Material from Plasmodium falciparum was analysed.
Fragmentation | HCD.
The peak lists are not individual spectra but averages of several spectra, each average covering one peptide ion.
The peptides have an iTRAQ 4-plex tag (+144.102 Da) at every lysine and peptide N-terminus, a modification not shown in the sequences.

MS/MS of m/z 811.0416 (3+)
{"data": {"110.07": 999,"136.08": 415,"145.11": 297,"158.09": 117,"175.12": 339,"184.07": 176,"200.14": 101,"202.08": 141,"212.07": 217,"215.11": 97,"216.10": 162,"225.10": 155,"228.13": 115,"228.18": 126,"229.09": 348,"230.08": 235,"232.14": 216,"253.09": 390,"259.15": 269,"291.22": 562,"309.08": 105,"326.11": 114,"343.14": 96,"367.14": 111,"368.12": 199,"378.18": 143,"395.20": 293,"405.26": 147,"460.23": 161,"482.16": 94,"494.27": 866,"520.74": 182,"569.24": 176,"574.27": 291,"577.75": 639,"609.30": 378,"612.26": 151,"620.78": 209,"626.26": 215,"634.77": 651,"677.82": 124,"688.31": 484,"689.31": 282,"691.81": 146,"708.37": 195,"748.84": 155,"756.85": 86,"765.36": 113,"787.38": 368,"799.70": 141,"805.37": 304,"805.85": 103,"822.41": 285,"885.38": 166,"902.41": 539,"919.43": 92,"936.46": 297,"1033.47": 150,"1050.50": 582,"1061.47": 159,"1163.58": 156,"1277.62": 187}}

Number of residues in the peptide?
Residue count: 20.

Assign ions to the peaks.
175.12 = y1 +R, 232.14 = y2 +G, 395.20 = y3 +Y, 494.27 = y4 +V, 609.30 = y5 +D, 708.37 = y6 +V, 822.41 = y7 +N, 936.46 = y8 +N, 1050.50 = y9 +N, 1163.58 = y10 +I, 1277.62 = y11 +N, 765.36 = y13++ +HD, 259.15 = b1 +N, 460.23 = b3 +SN, 574.27 = b4 +N, 688.31 = b5 +N, 787.38 = b6 +V, 902.41 = b7 +D, 577.75 = b9++ +HD, 634.77 = b10++ +N, 158.09 = y1-NH3, 215.11 = y2-NH3, 378.18 = y3-NH3, 919.43 = y8-NH3, 1033.47 = y9-NH3, 756.85 = y13-NH3++, 885.38 = b7-NH3, 569.24 = b9-NH3++, 626.26 = b10-NH3++, 184.07 = internal SN-H2O, 200.14 = internal NI-CO, 202.08 = internal SN, 225.10 = internal DH-CO, 228.13 = internal NI, 229.09 = internal NN, 230.08 = internal DN, 253.09 = internal DH, 343.14 = internal NNN, 367.14 = internal HDN, 368.12 = internal DHD, 482.16 = internal DHDN, 110.07 = imm(H), 136.08 = imm(Y), 145.11 = whole tag, 689.31 = b5 iso1

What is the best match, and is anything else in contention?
{"NSNNNVDHDNINNNVDVYGR": "firm"}

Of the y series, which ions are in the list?
y1, y2, y3, y4, y5, y6, y7, y8, y9, y10, y11 and y13.

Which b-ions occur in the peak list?
b1, b3, b4, b5, b6, b7, b9 and b10.